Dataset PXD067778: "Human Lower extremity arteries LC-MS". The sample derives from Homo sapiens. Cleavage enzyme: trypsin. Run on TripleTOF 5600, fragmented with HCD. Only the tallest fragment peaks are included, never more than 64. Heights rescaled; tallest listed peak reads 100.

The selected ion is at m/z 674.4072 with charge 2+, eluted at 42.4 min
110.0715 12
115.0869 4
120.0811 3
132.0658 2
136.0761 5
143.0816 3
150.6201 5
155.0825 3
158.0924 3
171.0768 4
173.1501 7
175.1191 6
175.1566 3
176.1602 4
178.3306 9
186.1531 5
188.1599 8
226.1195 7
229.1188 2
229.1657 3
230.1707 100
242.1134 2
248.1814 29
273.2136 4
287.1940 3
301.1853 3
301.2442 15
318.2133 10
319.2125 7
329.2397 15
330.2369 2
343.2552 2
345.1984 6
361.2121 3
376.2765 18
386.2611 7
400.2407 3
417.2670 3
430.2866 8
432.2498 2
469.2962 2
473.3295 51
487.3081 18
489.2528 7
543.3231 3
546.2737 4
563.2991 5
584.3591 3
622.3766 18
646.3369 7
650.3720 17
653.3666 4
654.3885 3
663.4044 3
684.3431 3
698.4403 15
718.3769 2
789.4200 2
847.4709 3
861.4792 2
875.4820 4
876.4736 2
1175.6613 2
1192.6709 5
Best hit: [TMT6plex]-VTGYPQPK[TMT6plex], secure
Mods: a TMT 6/10/11-plex tag on the N-terminus and a TMT 6/10/11-plex tag on K8 | Calculated mass: 1346.7964 Da | Mass error: +2.6 ppm | Bonds covered: 6 of 7 | Protein's organism: Homo sapiens | Order not fixed by the main ion series: P5-Q6
Matched peaks:
136.0761  Y immonium
230.1707  cleaved tag
301.2442  a1+
329.2397  b1+
376.2765  y1+
430.2866  b2+
469.2962  b3-H2O+
473.3295  y2+
487.3081  b3+
584.3591  y3-NH3+
622.3766  a4+
650.3720  b4+
698.4403  y4+
875.4820  b6+